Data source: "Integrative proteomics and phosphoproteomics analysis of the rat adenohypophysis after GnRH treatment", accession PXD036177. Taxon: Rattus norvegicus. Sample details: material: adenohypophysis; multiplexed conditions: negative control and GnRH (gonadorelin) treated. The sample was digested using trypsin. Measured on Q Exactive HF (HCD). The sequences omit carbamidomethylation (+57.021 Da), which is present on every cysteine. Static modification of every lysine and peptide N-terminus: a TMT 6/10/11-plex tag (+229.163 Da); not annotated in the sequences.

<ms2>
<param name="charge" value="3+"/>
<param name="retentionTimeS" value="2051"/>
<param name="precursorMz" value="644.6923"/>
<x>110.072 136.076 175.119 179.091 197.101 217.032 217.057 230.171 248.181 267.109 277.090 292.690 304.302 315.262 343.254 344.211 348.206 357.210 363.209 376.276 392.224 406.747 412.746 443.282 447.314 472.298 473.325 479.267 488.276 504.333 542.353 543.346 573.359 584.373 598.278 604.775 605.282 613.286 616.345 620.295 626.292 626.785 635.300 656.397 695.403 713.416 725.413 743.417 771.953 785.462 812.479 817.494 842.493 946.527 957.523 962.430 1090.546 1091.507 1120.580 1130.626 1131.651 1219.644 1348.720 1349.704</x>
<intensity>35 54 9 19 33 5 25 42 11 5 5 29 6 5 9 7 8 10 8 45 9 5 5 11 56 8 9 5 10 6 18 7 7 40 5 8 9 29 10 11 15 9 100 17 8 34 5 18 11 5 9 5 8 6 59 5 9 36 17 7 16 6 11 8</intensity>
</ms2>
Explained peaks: 376.276 (y_1 +K), 447.314 (y_2 +A), 584.373 (y_3 +H), 292.690 (y_3^2), 713.416 (y_4 +E), 357.210 (y_4^2), 812.479 (y_5 +V), 406.747 (y_5^2), 488.276 (y_6^2 +Y), 344.211 (b_1 +N), 443.282 (b_2 +V), 542.353 (b_3 +V), 656.397 (b_4 +N), 743.417 (b_5 +S), 842.493 (b_6 +V), 957.523 (b_7 +D), 1120.580 (b_8 +Y), 1219.644 (b_9 +V), 1348.720 (b_10 +E), 695.403 (y_4-H2O), 348.206 (y_4-H2O^2), 479.267 (y_6-H2O^2), 725.413 (b_5-H2O), 267.109 (int EH), 110.072 (imm. H), 136.076 (imm. Y), 230.171 (intact tag)
Best match: NVVNSVDYVEHAK
Certainty: 99%
Modifications: only the fixed ones
Monoisotopic mass: 1931.0518 Da
Precursor error: +1.7 ppm
Share of listed intensity explained: 54%
Bonds covered: 12 of 12
Precursor neutral mass: 1931.055 Da
Order not fixed by the main ion series: none